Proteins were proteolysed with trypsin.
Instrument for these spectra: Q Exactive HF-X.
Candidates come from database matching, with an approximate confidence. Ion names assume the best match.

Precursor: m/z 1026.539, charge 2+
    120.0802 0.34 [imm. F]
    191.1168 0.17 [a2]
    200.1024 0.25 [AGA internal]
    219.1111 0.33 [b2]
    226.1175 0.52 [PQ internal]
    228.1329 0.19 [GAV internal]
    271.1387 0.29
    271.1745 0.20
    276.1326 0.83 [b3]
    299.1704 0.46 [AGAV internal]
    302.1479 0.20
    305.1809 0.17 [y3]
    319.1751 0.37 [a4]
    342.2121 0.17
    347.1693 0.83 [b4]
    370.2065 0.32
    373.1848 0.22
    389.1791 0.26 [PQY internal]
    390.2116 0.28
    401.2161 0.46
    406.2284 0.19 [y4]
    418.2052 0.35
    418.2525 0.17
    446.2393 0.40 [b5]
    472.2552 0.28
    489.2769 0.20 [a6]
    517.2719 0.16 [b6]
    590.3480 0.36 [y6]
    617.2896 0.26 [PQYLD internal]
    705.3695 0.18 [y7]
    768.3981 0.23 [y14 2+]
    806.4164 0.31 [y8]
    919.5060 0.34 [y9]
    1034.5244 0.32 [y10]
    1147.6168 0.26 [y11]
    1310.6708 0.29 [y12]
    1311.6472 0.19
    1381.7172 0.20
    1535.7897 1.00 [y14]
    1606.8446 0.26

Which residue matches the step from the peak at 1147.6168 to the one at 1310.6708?
They sit 163.0540 apart, and that matches tyrosine (Y) (residue mass 163.0633).

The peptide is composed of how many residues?
Its length is 20 residues.

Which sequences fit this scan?
FAGAVAPQYLDLTDALTGTK
Confidence: secure
Close rivals: none close